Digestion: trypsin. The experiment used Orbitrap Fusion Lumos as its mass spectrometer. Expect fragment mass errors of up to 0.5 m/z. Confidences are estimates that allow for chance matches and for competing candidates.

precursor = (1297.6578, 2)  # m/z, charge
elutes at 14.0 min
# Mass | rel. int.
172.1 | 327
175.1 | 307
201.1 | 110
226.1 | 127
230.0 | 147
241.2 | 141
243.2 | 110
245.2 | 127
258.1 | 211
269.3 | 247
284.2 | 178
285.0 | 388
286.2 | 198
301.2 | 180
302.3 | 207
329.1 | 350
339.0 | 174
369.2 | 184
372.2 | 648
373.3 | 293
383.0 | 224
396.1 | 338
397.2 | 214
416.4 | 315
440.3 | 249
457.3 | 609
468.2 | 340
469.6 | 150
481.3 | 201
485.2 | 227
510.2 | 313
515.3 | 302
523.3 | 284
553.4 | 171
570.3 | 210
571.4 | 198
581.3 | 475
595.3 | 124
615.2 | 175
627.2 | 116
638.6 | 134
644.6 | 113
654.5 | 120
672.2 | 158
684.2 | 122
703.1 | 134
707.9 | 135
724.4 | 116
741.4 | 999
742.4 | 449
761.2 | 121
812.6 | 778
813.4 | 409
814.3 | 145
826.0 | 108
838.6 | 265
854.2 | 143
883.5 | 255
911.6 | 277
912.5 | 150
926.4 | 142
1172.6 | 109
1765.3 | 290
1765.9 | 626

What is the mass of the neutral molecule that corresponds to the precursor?
2593.301 Da. Working: subtract the proton mass 1.00728 from the m/z, then multiply by 2.

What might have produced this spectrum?
1) AENGLLMTPC[Carbamidomethyl]YTANFVAPEVLKR, confident

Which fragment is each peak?
y1 (175.1), y3 (416.4), y4 (515.3), y5 (644.6), y6 (741.4), y7 (812.6), y8 (911.6), y10 (1172.6), b2 (201.1), b4 (372.2), b5 (485.2), b5-NH3 (468.2), b6-NH3 (581.3), a5 (457.3), a6 (570.3), y6 isotope (742.4), y7 isotope (813.4), y8 isotope (912.5)

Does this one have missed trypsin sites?
The peptide has 1, after K22.

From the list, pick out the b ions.
b2, b4 and b5.

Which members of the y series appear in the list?
y1, y3, y4, y5, y6, y7, y8 and y10.